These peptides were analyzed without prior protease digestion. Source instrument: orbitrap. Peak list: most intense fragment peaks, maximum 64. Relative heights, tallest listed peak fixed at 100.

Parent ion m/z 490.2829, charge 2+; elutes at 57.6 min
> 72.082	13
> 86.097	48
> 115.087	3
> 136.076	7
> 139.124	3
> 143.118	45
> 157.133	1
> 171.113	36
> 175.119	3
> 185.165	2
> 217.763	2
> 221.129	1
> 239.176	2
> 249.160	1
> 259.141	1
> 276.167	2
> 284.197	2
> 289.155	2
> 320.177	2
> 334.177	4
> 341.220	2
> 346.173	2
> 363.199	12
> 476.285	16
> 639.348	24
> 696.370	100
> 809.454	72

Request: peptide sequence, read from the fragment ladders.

A neutral mass of 978.551 Da follows from the precursor at m/z 490.2829 with charge 2+.

y series from the C-terminal end, starting value H2O + H+ (19.018):
y1 175.119: +156.101 = R
y2 276.167: +101.048 = T
y3 363.199: +87.032 = S
y4 476.285: +113.086 = L/I
y5 639.348: +163.063 = Y
y6 696.370: +57.022 = G
y7 809.454: +113.084 = L/I
Spacing between the final y ion and MH+: 170.10 = perhaps A + V, or G + L/I (order unknown)

b series | from N-terminus | start H+ (1.007):
b2 171.113: +170.106 = perhaps A + V, or G + L/I (order unknown)
b3 284.197: +113.084 = L/I
b4 341.220: +57.023 = G

So far the sequence reads [170.106]LGYLSTR, with masses in place of the unread parts. L is written for L/I.

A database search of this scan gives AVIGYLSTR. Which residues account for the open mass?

AV accounts for the 170.106 gap (calc. 170.106).
Total: 978.550 Da calculated, 978.551 Da from the precursor.

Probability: 99%
Labelled peaks: y1+ = 175.12; y2+ = 276.17; y3+ = 363.20; y4+ = 476.29; y5+ = 639.35; y5++ = 320.18; y6+ = 696.37; y7+ = 809.45; b2+ = 171.11; b3+ = 284.20; b4+ = 341.22; y2-NH3+ = 259.14; y3-NH3+ = 346.17; a2+ = 143.12; int IGY = 334.18; Imm-V = 72.08; Imm-L/I = 86.10; Imm-Y = 136.08